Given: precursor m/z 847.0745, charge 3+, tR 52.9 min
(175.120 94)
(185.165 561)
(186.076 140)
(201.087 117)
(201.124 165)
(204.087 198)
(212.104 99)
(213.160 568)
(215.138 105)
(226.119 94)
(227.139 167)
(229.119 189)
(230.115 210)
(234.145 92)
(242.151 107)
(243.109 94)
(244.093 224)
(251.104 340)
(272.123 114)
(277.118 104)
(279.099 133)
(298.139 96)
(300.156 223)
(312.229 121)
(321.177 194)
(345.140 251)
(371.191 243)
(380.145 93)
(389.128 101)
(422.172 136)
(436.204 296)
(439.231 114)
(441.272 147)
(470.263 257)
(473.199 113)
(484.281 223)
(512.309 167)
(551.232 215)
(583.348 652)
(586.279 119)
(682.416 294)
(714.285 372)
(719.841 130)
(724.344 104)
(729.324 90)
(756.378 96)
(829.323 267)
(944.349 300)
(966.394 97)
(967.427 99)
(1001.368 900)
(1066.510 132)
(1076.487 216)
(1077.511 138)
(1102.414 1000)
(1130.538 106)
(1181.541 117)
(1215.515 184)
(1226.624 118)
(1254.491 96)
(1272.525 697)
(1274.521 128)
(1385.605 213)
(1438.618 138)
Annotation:
a2+	185.165
int EA	201.087
int VT	201.124
int TQ-H2O	212.104
b2+	213.160
int IT	215.138
int VE	229.119
int TQ	230.115
y2+	234.145
int QL	242.151
int QD	244.093
int DY-CO	251.104
int EAA	272.123
int DY	279.099
int VEA	300.156
b3+	312.229
y3+	321.177
int TQD	345.140
int VEAA	371.191
int TGDD	389.128
y4+	436.204
b4+	441.272
int TQDQ	473.199
b5+	512.309
y5+	551.232
b6+	583.348
b7+	682.416
y7+	829.323
y8+	944.349
y9+	1001.368
y10+	1102.414
y12+	1272.525
y13+	1385.605
Proposed peptide: VIVEAAVTQDQLGITGDDYDDSSK (prob. 99%)
Mods: none; Molecular formula: C107H171N27O44; Theoretical neutral mass: 2538.1973 Da; Intensity explained: 69%; Bond coverage: 16 of 23; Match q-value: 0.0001; Residues the ladder does not order: V1-I2, T8-Q11, G13-I14, D18-Y19, S23-K24

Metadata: Protease: trypsin. The spectra were recorded with HCD fragmentation.